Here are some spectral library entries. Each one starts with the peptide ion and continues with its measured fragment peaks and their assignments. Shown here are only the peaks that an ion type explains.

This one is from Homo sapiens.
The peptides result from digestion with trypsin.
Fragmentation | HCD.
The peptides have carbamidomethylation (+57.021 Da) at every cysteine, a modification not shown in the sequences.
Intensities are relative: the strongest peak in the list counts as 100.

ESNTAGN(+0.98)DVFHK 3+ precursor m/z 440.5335
101.072 ... 17 <int. AG-CO>
102.056 ... 34 <a(1)>
110.072 ... 100 <immonium H>
120.081 ... 58 <immonium F>
129.066 ... 7 <int. AG>
129.103 ... 89 <y(1)-H2O>
130.087 ... 32 <y(1)-NH3>
145.097 ... 25 <int. TA-CO>
147.113 ... 58 <y(1)>
155.082 ... 15 <int. TA-H2O>
173.093 ... 25 <int. TA>
189.088 ... 13 <a(2)>
199.072 ... 38 <b(2)-H2O>
216.099 ... 16 <int. NT>
265.659 ... 7 <y(4)(2+)>
266.162 ... 12 <y(2)-H2O>
284.173 ... 36 <y(2)>
285.136 ... 31 <int. FH>
313.116 ... 13 <b(3)-H2O>
380.685 ... 32 <y(6)(2+)>
400.192 ... 14 <y(7)-H2O(2+)>
409.198 ... 30 <y(7)(2+)>
414.164 ... 7 <b(4)-H2O>
431.241 ... 44 <y(3)>
444.715 ... 8 <y(8)(2+)>
530.307 ... 29 <y(4)>
645.339 ... 24 <y(5)>
760.368 ... 18 <y(6)>
799.375 ... 8 <y(7)-H2O>
817.388 ... 50 <y(7)>
888.424 ... 15 <y(8)>
ID confidence: 99%

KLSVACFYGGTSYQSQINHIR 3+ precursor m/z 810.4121
101.071 ... 24 <immonium Q>
110.071 ... 56 <immonium H>
120.081 ... 61 <immonium F>
133.043 ... 13 <immonium C(cam)>
136.076 ... 100 <immonium Y>
143.118 ... 8 <int. VA-CO>
171.113 ... 9 <int. VA>
173.129 ... 12 <int. LS-CO>
175.119 ... 64 <y(1)>
187.108 ... 10 <int. SV>
200.140 ... 17 <int. IN-CO>
201.124 ... 13 <int. LS>
216.099 ... 12 <int. QS>
223.156 ... 12 <int. HI-CO>
228.135 ... 9 <int. IN>
242.187 ... 11 <b(2)>
251.150 ... 13 <int. HI>
288.202 ... 18 <y(2)>
292.130 ... 8 <int. YQ>
425.261 ... 12 <y(3)>
539.307 ... 27 <y(4)>
652.395 ... 15 <y(5)>
780.442 ... 9 <y(6)>
804.410 ... 8 <precursor-H2O(3+)>
867.480 ... 47 <y(7)>
969.474 ... 10 <b(8)>
978.502 ... 11 <y(8)-NH3>
995.541 ... 21 <y(8)>
1001.460 ... 9 <y(17)(2+)>
1009.477 ... 10 <b(9)-NH3>
1094.511 ... 13 <y(19)(2+)>
1158.590 ... 11 <y(9)>
1245.612 ... 8 <y(10)>
ID confidence: 90%

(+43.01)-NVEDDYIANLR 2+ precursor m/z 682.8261
102.055 ... 11 <immonium E>
136.076 ... 36 <immonium Y>
158.056 ... 100 <b(1)>
175.119 ... 23 <y(1)>
229.129 ... 12 <a(2)>
240.098 ... 6 <b(2)-NH3>
257.124 ... 42 <b(2)>
369.141 ... 16 <b(3)-NH3>
386.166 ... 11 <b(3)>
402.246 ... 22 <y(3)>
473.283 ... 54 <y(4)>
586.370 ... 39 <y(5)>
616.219 ... 15 <b(5)>
749.427 ... 27 <y(6)>
864.453 ... 20 <y(7)>
979.487 ... 63 <y(8)>
1108.528 ... 68 <y(9)>
1207.584 ... 16 <y(10)>
ID confidence: 99%

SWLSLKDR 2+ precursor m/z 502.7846
158.094 ... 3 <y(1)-NH3>
159.093 ... 7 <immonium W>
173.130 ... 9 <int. LS-CO>
175.121 ... 58 <y(1)>
183.114 ... 3 <int. LS-H2O>
201.125 ... 9 <int. LS>
246.126 ... 79 <a(2)>
274.121 ... 81 <b(2)>
290.149 ... 3 <y(2)>
309.685 ... 7 <y(5)(2+)>
357.223 ... 3 <y(6)-H2O(2+)>
366.228 ... 16 <y(6)(2+)>
418.246 ... 14 <y(3)>
459.266 ... 7 <y(7)(2+)>
531.331 ... 21 <y(4)>
600.349 ... 3 <y(5)-H2O>
601.340 ... 3 <y(5)-NH3>
618.362 ... 96 <y(5)>
713.439 ... 3 <y(6)-H2O>
714.425 ... 6 <y(6)-NH3>
731.448 ... 100 <y(6)>
ID confidence: 99%